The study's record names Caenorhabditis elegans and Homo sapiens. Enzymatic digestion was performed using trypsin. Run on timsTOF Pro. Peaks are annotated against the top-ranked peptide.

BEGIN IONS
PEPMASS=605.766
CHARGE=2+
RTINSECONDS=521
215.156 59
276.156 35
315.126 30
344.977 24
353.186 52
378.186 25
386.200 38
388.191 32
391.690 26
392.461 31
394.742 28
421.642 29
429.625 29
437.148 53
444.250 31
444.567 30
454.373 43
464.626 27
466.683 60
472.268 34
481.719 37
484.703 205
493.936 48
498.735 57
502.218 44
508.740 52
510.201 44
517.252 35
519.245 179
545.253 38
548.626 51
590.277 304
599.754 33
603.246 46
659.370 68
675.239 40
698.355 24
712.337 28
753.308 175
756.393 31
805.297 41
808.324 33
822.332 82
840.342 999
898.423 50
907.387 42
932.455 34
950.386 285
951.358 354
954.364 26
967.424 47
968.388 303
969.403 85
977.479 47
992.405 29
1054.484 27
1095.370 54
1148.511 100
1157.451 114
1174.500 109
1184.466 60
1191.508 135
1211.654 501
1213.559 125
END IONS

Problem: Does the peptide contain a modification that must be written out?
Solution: Yes - dioxidation on M5.

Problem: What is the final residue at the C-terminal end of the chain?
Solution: Lysine, symbol K.

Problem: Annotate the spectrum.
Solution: 840.342 -> y7; 590.277 -> y5; 968.388 -> y8; 950.386 -> y8-H2O; 484.703 -> y8++; 519.245 -> y4; 753.308 -> y6; 822.332 -> y7-H2O; 353.186 -> b3-H2O; 603.246 -> b5-H2O; 502.218 -> y4-NH3; 386.200 -> y3-H2O; 276.156 -> y2

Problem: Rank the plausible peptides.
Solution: ELQSM(diox)ADQEK
Estimated probability: 90%

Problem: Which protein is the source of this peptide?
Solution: Pyrroline-5-carboxylate reductase 2 (PYCR2, Q96C36, Homo sapiens), residues 267 to 276.

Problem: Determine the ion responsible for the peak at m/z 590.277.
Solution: Identity of m/z 590.277: y5 - the last 5 residues (ADQEK), charge 1+.